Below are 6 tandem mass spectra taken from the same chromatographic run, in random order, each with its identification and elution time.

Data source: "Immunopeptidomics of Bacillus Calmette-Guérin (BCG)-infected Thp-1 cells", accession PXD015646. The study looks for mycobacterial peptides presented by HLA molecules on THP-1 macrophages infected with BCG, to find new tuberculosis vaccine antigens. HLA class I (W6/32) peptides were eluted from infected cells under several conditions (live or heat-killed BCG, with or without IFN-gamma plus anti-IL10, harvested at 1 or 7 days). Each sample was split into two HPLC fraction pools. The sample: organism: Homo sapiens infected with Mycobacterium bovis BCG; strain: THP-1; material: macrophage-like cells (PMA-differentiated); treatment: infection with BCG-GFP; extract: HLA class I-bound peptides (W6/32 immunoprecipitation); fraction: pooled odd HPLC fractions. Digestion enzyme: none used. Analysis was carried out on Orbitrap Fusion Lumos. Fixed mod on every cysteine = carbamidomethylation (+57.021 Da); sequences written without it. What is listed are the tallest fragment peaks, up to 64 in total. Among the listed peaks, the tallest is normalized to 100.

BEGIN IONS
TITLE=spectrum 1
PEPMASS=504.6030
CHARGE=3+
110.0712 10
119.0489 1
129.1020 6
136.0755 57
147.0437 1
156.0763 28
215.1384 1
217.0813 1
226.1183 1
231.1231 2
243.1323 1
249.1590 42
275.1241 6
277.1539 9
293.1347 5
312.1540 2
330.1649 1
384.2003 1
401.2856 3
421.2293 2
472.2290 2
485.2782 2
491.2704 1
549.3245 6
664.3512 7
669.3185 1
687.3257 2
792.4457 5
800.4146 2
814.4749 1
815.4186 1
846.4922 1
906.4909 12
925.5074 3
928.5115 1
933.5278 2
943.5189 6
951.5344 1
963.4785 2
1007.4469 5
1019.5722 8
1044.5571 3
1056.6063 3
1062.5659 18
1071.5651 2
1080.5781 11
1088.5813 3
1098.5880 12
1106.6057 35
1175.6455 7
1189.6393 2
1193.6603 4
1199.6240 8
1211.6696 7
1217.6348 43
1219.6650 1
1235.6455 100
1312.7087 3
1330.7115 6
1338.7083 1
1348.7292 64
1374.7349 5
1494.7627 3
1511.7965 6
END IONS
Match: YLESLNKDKKHH [0.99]
Interpreted peaks: immonium H at 110.0712; immonium Y at 136.0755; y1 at 156.0763; int. LE-28 at 215.1384; int. ES at 217.0813; int. LE at 243.1323; a2 at 249.1590; y2-18 at 275.1241; b2 at 277.1539; y2 at 293.1347; int. LES-18 at 312.1540; int. LES at 330.1649; y3 at 421.2293; y4 at 549.3245; y5 at 664.3512; y6 at 792.4457; y7 at 906.4909; b8 at 963.4785; y8 at 1019.5722; y9 at 1106.6057; y10-18 at 1217.6348; b10 at 1219.6650; y10 at 1235.6455; y11-18 at 1330.7115; b11-18 at 1338.7083; y11 at 1348.7292; precursor at 1511.7965
Recorded at 24.1 min

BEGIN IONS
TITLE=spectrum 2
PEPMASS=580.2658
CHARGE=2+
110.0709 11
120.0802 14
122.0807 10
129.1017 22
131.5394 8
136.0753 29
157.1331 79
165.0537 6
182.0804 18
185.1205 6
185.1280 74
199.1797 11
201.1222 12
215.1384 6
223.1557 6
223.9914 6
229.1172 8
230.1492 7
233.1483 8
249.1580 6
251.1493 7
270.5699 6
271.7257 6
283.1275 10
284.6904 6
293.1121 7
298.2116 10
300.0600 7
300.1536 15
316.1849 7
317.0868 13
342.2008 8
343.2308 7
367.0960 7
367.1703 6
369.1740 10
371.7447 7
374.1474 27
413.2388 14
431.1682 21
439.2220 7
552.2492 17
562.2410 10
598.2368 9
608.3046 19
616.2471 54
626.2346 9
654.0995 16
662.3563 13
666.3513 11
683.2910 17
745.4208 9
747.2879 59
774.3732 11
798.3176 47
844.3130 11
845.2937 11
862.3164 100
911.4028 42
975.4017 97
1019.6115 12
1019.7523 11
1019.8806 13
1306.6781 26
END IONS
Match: ALLDMGQGHM[Oxidation]A [0.99]
Interpreted peaks: immonium H at 110.0709; a2 at 157.1331; b2 at 185.1280; int. LD-28 at 201.1222; int. LD at 229.1172; b3 at 298.2116; int. LLD at 342.2008; y4-64 at 367.1703; y3 at 374.1474; b4 at 413.2388; y4 at 431.1682; y6-64 at 552.2492; y6 at 616.2471; y7-64 at 683.2910; y7 at 747.2879; y8-64 at 798.3176; y8-18 at 844.3130; y8-17 at 845.2937; y8 at 862.3164; y9-64 at 911.4028; y9 at 975.4017
Recorded at 50.5 min

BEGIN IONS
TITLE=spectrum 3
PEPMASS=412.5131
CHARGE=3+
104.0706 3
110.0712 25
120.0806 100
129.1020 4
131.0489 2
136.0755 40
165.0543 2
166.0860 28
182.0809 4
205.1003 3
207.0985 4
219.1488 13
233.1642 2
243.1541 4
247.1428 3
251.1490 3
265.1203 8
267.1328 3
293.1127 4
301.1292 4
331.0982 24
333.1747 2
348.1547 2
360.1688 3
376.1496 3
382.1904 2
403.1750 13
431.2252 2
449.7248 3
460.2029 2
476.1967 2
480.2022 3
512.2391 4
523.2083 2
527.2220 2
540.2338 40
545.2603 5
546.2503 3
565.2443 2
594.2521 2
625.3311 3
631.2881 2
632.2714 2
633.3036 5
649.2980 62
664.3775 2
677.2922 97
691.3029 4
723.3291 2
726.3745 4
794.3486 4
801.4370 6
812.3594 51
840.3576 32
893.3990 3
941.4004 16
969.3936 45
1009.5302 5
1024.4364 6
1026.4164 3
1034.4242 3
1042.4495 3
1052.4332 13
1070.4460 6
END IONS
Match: MDRHHYETF [0.99]
Interpreted peaks: immonium H at 110.0712; immonium F at 120.0806; immonium Y at 136.0755; y1 at 166.0860; int. YE-28 at 265.1203; y2 at 267.1328; int. YE at 293.1127; int. HY at 301.1292; b3 at 403.1750; int. RHH at 431.2252; b7-18(2+) at 476.1967; a4 at 512.2391; b4-17 at 523.2083; b4 at 540.2338; int. DRHH at 546.2503; a5 at 649.2980; b5 at 677.2922; a6 at 812.3594; b6 at 840.3576; a7 at 941.4004; b7 at 969.3936; a8 at 1042.4495; b8-18 at 1052.4332; b8 at 1070.4460
Recorded at 32.0 min

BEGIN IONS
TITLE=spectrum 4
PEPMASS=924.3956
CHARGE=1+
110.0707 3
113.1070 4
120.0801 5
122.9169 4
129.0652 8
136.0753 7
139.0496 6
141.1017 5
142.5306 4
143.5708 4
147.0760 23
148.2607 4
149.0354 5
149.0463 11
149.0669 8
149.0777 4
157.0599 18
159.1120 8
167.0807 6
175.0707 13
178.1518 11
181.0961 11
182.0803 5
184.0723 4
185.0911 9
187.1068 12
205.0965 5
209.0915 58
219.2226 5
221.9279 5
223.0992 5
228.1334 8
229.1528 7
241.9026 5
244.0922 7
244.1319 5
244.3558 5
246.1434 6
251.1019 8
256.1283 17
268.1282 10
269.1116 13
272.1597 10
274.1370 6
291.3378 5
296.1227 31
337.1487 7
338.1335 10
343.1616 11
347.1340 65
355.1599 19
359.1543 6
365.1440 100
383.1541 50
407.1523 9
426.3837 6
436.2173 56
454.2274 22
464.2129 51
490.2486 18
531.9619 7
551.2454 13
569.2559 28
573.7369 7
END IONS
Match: [Gln->pyro-Glu]-QPSSVSSSY [0.99]
Interpreted peaks: immonium Y at 136.0753; int. SS-28 at 147.0760; int. SS-18 at 157.0599; int. SV-28 at 159.1120; int. PS-18 at 167.0807; int. SS at 175.0707; a2 at 181.0961; y1 at 182.0803; int. PS at 185.0911; int. SV at 187.1068; b2 at 209.0915; y2-18 at 251.1019; int. SSV-18 at 256.1283; a3 at 268.1282; y2 at 269.1116; int. SSV at 274.1370; b3 at 296.1227; y3-18 at 338.1335; a4 at 355.1599; b4-18 at 365.1440; b4 at 383.1541; b5-18 at 464.2129; b6-18 at 551.2454; b6 at 569.2559
Recorded at 64.0 min

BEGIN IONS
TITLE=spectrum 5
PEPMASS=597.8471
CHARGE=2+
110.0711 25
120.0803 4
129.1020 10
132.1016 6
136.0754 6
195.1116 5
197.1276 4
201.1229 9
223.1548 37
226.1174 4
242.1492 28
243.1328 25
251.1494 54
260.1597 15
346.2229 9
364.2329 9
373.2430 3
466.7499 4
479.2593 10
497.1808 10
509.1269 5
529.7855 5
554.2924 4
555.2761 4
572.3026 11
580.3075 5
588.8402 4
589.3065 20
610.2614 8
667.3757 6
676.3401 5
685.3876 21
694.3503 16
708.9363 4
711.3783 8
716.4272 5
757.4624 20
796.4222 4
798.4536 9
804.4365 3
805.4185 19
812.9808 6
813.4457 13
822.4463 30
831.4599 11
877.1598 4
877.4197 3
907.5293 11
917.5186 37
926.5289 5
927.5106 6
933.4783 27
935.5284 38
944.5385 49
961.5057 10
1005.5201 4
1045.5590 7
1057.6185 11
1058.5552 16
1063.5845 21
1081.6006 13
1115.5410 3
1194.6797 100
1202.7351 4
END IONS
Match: HLIDTNKIQL [0.99]
Interpreted peaks: immonium H at 110.0711; y1 at 132.1016; a2 at 223.1548; y2-18 at 242.1492; y2-17 at 243.1328; b2 at 251.1494; y2 at 260.1597; b3-18 at 346.2229; b3 at 364.2329; y3 at 373.2430; b4 at 479.2593; b5 at 580.3075; precursor-18(2+) at 588.8402; b6-18 at 676.3401; b6 at 694.3503; y6 at 716.4272; b7-18 at 804.4365; b7-17 at 805.4185; y7-18 at 813.4457; b7 at 822.4463; y7 at 831.4599; a8 at 907.5293; b8-18 at 917.5186; y8-18 at 926.5289; y8-17 at 927.5106; b8 at 935.5284; y8 at 944.5385; y9 at 1057.6185; b9 at 1063.5845; precursor at 1194.6797
Recorded at 54.3 min

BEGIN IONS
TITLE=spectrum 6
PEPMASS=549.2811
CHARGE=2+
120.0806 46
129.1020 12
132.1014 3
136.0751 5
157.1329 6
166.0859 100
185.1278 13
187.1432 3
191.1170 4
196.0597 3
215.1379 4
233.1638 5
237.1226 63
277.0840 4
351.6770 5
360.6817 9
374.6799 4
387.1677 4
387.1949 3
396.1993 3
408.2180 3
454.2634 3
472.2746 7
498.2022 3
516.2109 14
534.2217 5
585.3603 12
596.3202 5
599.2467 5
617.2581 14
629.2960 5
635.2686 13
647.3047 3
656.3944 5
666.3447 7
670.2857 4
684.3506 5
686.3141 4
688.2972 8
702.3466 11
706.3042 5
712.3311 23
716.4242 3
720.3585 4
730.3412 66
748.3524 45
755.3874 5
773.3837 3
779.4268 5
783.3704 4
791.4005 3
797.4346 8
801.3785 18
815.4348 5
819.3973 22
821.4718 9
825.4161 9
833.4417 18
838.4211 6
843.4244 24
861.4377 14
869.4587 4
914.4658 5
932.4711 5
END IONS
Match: EM[Oxidation]KETIIAF [0.99]
Interpreted peaks: immonium F at 120.0806; int. IA-28 at 157.1329; y1 at 166.0859; int. IA at 185.1278; int. TI-28 at 187.1432; int. TI at 215.1379; y2 at 237.1226; b2 at 277.0840; b6(2+) at 374.6799; b3-18 at 387.1677; int. KETI at 472.2746; b4-18 at 516.2109; b4 at 534.2217; b5-18 at 617.2581; b5 at 635.2686; b6-64 at 684.3506; a6 at 720.3585; b6-18 at 730.3412; b6 at 748.3524; b7-64 at 797.4346; y7 at 821.4718; a7 at 833.4417; b7-18 at 843.4244; b7 at 861.4377; b8-18 at 914.4658; b8 at 932.4711
Recorded at 63.1 min